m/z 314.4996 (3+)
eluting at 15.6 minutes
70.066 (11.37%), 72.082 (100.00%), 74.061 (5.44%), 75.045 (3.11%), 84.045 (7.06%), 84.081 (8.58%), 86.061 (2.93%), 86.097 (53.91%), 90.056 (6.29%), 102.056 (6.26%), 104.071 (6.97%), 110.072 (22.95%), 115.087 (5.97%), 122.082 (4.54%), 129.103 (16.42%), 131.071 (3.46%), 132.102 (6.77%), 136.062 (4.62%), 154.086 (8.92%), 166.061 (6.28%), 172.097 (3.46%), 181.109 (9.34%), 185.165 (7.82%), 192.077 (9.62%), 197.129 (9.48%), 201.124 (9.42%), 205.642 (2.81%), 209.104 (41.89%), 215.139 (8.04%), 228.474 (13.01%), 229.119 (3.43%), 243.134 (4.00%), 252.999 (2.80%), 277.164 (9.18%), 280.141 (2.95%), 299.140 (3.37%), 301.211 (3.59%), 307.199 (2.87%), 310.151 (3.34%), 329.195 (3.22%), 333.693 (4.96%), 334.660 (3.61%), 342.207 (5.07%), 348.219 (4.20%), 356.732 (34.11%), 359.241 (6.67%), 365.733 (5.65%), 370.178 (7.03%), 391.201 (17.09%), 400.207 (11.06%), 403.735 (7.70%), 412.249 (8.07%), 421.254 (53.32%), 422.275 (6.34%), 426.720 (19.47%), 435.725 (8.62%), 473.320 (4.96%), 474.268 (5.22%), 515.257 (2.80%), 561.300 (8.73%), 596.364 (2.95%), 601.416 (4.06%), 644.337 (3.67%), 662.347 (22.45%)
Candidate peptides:
- AAHTSDRAL	firm
Molecular formula: C38H64N14O14
Monoisotopic mass: 940.4726 Da
Intensity explained: 30%
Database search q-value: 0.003
Protein: Breast cancer anti-estrogen resistance protein 1 (BCAR1, P56945)
Location: 529-537
Measured neutral mass: 940.477 Da
Residues the ladder does not order: none
Peak assignments:
86.097 → immonium L/I
110.072 → immonium H
662.347 → y6
426.720 → y8-H2O++
391.201 → y7-H2O++
400.207 → y7++
561.300 → y5
435.725 → y8++
370.178 → b7++
132.102 → y1
359.241 → y3
115.087 → a2
74.061 → immonium T
474.268 → y4
644.337 → y6-H2O
310.151 → internal-AHT
280.141 → b3

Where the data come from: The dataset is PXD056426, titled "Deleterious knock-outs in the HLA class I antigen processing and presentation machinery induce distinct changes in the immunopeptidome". Sample source (organism): Homo sapiens. Recorded for this sample: strain: HAP1; material: cultured cells; extract: HLA class I immunopeptides (W6/32 immunoprecipitation). No protease was added before measurement. Instrument: Q Exactive HF (fragmentation by HCD).